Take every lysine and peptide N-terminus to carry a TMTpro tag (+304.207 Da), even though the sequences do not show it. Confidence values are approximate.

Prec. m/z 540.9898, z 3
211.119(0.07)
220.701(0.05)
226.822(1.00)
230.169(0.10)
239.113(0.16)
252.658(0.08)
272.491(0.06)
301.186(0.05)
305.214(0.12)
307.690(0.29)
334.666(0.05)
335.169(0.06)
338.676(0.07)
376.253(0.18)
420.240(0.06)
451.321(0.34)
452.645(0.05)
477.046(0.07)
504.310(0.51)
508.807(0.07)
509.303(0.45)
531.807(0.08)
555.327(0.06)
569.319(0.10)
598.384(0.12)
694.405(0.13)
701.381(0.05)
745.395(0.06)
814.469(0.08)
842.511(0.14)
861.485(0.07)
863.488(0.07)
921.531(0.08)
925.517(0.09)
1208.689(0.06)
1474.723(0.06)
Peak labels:
451.321 y1 +K
694.405 y3 +NE
921.531 y6 +GGL
376.253 b1 +A
504.310 b2 +Q
814.469 b6
305.214 intact tag
Shortlist:
* AQPVGGLNEK - confident, 99%
PTMs: only the fixed ones
Elemental formula: C59[13C]14H123N15[15N]4O21
Calculated mass: 1619.9492 Da
Intensity explained: 28%
Bond coverage: 6 of 9
Observed mass: 1619.948 Da
Stretches of unproven order: P3-V4, N8-E9

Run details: Proteins were cut into peptides with trypsin. Data were collected on Orbitrap Fusion Lumos.